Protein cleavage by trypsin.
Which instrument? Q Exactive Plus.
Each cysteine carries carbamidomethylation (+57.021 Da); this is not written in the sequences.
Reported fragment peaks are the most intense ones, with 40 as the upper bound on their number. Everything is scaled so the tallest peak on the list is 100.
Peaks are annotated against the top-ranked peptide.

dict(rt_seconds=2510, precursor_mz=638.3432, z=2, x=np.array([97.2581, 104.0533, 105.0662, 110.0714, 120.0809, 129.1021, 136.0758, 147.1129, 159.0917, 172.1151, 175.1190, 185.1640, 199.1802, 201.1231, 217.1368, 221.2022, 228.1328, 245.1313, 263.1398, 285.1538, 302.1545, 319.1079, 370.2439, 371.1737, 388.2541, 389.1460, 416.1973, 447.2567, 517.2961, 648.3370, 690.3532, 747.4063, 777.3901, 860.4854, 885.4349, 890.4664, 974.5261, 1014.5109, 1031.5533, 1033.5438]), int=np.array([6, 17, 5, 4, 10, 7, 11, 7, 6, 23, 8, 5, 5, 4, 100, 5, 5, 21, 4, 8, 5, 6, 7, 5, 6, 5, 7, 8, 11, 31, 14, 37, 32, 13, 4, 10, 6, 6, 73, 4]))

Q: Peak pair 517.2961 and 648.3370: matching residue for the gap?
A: Observed 131.0409, residue mass 131.0405, matched to methionine (M).

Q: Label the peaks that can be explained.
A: 217.1368 a2, 1031.5533 y9, 747.4063 y6, 648.3370 y5, 245.1313 b2, 104.0533 imm(M), 860.4854 y7, 517.2961 y4, 285.1538 IGN internal, 147.1129 y1, 129.1021 y1-H2O, 416.1973 b4, 370.2439 y3-H2O, 388.2541 y3, 974.5261 y8, 228.1328 NL internal, 302.1545 b3, 389.1460 MEQ internal

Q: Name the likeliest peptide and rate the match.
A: MIGNLVMEQLK - 99%

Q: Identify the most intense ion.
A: The ion a2 gives the peak at m/z 217.1368; it corresponds to the first 2 residues (MI), charge 1+, minus CO.